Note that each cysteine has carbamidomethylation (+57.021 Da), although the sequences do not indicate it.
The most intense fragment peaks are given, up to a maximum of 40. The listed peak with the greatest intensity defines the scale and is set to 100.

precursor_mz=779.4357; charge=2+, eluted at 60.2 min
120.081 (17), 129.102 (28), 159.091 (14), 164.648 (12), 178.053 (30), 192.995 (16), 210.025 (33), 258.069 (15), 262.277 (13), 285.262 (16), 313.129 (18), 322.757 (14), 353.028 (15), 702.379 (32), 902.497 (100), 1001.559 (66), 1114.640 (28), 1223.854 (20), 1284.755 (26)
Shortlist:
#1 WSGLLVTVGEVLER - 0.90
Formula: C71H116N18O21; Precursor error: +0.4 ppm; Intensity explained: 55%; Cleavages seen: 5 of 13; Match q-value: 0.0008; Source protein: Protein PRRC1 (prrc1, A0A1S3M8V0); Position in protein: 390-403; Species: Salmo salar; Stretches of unproven order: W1-S2, G3-L4, T7-V8, G9-R14
Peaks accounted for:
702.379 → y6
902.497 → y8
1001.559 → y9
1114.640 → y10
1284.755 → y12
313.129 → b3-H2O
159.091 → W immonium

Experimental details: Derived from Salmo salar. The sample: material: skin mucus; time: 7 weeks of feeding. Proteolytic enzyme: trypsin. For these measurements the instrument was Q Exactive and fragmentation was done by HCD.